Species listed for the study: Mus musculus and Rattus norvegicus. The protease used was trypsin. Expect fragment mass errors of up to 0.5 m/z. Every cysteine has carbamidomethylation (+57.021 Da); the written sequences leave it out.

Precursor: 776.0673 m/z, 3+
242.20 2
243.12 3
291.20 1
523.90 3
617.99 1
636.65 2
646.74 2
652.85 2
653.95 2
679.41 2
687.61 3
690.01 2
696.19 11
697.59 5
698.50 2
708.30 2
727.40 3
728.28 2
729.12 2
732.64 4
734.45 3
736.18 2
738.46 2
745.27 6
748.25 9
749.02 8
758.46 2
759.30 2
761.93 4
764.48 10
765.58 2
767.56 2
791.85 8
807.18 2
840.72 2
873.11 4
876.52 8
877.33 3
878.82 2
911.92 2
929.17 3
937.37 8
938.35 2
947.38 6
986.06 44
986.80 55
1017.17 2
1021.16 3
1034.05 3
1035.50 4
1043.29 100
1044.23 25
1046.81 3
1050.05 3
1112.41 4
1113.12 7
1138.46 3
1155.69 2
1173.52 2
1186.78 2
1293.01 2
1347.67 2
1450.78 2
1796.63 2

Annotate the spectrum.
523.90 is y10++; 646.74 is y12++; 697.59 is y13++; 727.40 is b6-H2O; 738.46 is y20+++; 745.27 is b6; 748.25 is y14++; 791.85 is y15++; 873.11 is y16++; 876.52 is y8; 877.33 is y8 isotope; 947.38 is y9; 986.06 is y18++; 1034.05 is y19-H2O++; 1043.29 is y19++; 1046.81 is y10

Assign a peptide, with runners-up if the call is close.
IQNPEYSTTMDVAPVILAAHR [very high]

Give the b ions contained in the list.
b6.

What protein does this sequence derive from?
Short transient receptor potential channel 1 (Trpc1, Q61056, Mus musculus), residues 149 to 169 (other genes whose proteins hold it: 2).

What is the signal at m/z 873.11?
m/z: 873.11 | Ion: y16++ | Description: the last 16 residues (YSTTMDVAPVILAAHR), charge 2+